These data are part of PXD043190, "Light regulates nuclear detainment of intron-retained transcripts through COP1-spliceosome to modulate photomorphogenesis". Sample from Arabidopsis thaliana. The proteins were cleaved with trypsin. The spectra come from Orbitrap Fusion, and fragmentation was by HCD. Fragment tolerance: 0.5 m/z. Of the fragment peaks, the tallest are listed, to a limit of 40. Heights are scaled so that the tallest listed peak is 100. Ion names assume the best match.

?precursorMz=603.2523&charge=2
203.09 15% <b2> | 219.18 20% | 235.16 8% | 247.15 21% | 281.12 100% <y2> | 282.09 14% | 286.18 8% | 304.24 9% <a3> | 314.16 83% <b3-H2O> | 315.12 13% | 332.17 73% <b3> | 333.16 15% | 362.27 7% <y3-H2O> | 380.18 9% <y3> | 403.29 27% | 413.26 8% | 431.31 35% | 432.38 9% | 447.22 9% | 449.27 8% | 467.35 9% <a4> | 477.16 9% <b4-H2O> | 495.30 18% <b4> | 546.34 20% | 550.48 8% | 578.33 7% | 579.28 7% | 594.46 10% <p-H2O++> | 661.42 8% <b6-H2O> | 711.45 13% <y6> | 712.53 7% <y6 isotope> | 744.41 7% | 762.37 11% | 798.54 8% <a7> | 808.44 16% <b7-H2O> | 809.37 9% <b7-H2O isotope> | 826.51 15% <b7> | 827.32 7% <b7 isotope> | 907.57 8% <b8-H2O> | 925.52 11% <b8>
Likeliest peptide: DSEYPSFVFD (0.99)
PTMs: none
Formula: C56H72N10O20
Precursor error: -2.0 ppm
Intensity explained: 64%
Bonds covered: 5 of 9
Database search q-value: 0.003
Stretches of unproven order: D1-S2, P5-F7, F9-D10